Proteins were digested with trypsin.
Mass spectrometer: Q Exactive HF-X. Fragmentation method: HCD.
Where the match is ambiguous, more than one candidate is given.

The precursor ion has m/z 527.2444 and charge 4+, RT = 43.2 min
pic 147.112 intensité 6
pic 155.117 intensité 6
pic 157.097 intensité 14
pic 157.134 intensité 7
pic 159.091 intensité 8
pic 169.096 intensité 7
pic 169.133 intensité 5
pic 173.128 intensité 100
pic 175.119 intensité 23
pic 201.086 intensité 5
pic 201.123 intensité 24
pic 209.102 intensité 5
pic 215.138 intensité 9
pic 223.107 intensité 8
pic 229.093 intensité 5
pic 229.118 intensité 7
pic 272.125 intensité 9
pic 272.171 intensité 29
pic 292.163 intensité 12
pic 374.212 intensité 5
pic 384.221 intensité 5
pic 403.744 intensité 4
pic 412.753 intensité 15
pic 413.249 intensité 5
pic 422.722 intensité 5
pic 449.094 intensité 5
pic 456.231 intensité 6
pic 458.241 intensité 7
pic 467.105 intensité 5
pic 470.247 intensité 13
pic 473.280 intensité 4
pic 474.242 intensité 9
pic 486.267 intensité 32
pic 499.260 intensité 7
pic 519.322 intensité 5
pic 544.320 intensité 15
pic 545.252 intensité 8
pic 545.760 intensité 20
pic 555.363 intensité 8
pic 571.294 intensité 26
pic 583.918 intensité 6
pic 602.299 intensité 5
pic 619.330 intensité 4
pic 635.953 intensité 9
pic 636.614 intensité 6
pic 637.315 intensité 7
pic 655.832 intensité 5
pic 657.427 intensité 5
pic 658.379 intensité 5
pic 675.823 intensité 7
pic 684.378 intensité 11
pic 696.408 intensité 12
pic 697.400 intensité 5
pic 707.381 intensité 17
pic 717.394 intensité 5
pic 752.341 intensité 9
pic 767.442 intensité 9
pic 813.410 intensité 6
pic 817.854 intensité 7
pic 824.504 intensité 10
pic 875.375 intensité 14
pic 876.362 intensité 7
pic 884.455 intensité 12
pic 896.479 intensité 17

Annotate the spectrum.
  175.119 y1
  374.212 y3
  473.280 y4
  544.320 y5
  707.381 y6
  422.722 y7^2
  458.241 y8^2
  637.315 y11^2
  752.341 y13^2
  817.854 y14^2
  875.375 y15^2
  583.918 y15^3
  635.953 y17^3
  201.123 b2
  173.128 a2
  272.125 int(GVD)

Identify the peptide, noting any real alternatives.
SLGVDMDDKDDAHYAVQAR
Certainty: confident
Runners-up: none in contention

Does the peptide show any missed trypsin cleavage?
1 (after K9).

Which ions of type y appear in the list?
y1, y3, y4, y5, y6, y7, y8, y11, y13, y14, y15 and y17.

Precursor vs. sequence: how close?
Against the calculated m/z of 527.2444, the error is +0.1 ppm.

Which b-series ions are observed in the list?
b2.